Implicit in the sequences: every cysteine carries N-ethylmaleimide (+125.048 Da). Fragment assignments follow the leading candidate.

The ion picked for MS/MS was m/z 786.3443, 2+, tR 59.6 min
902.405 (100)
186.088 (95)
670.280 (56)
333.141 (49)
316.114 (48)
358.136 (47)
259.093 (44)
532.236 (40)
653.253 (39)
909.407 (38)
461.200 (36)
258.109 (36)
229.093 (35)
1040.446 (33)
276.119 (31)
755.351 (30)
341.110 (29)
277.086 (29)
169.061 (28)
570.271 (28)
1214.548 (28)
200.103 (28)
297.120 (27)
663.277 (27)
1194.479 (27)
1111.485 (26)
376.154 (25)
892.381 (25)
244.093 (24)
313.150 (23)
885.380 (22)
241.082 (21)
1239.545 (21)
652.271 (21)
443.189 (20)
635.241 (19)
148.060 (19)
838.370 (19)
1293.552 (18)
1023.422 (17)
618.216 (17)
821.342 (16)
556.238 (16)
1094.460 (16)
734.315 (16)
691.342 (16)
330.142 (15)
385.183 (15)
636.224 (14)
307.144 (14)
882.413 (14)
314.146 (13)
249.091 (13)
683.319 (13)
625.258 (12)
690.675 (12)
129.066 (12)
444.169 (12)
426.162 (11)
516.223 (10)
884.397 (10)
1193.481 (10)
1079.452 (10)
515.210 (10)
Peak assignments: 148.060 y1; 276.119 y2; 333.141 y3; 461.200 y4; 532.236 y5; 663.277 y6; 734.315 y7; 902.405 y9; 1214.548 y12; 229.093 b3; 358.136 b4; 556.238 b6; 670.280 b7; 838.370 b9; 909.407 b10; 1040.446 b11; 1111.485 b12; 1239.545 b13; 258.109 y2-H2O; 259.093 y2-NH3; 316.114 y3-NH3; 443.189 y4-H2O; 444.169 y4-NH3; 515.210 y5-NH3; 884.397 y9-H2O; 885.380 y9-NH3; 341.110 b4-NH3; 652.271 b7-H2O; 653.253 b7-NH3; 821.342 b9-NH3; 892.381 b10-NH3; 1023.422 b11-NH3; 1094.460 b12-NH3; 330.142 a4; 186.088 QG internal; 200.103 AQ internal; 244.093 NE internal; 313.150 PTN internal; 314.146 QGQ internal; 385.183 AQGQ internal; 570.271 PAAMAQ internal
Candidate sequences:
1. GGNEPTNPAAMAQGQE	0.99
Modifications: none
Molecular formula: C62H98N20O26S
Calculated mass: 1570.6682 Da
Share of listed intensity explained: 75%
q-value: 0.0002
Source protein: T-complex protein 1 subunit gamma (CCT3, P48605)
Position in protein: 529-544
Measured neutral mass: 1570.674 Da

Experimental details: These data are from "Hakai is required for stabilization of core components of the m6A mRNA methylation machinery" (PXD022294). Sample: Drosophila melanogaster. Digestion enzyme: trypsin. The measurements used Q Exactive Plus as the mass spectrometer and HCD for fragmentation.